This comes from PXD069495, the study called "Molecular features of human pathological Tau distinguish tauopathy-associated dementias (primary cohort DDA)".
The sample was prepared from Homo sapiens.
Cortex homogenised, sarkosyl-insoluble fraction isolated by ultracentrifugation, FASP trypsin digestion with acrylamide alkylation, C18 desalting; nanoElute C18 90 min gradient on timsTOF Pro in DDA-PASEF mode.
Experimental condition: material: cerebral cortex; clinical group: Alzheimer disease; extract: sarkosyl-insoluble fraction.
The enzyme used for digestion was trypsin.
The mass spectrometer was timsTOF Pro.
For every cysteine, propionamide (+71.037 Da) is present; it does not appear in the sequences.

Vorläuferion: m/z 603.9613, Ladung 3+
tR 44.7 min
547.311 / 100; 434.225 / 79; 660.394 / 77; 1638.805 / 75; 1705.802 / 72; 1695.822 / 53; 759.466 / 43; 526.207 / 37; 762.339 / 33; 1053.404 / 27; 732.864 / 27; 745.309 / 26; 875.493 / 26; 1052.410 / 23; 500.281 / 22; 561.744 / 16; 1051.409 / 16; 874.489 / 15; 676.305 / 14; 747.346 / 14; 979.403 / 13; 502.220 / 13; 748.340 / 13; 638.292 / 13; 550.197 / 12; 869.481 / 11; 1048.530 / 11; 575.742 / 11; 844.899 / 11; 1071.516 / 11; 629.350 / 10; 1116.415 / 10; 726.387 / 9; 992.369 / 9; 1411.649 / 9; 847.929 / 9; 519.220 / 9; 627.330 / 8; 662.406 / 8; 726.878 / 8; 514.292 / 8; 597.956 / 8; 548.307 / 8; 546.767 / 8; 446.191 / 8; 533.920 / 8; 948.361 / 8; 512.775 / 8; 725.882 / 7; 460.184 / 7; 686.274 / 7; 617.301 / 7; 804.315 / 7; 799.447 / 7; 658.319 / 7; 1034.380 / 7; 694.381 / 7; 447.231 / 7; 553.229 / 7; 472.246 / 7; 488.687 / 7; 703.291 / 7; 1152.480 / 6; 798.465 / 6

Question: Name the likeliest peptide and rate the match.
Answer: NGCRPYCDVLIGETK, near certain

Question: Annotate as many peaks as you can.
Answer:
434.225 y4
460.184 b7-NH3 2+
502.220 b4
526.207 b8 2+
547.311 y5
550.197 internal-PYCD
575.742 b9 2+
597.956 prec-H2O 3+
660.394 y6
745.309 b6-NH3
759.466 y7
762.339 b6
874.489 y8
1034.380 b8-NH3
1048.530 y9
1051.409 b8
1638.805 y13
1695.822 y14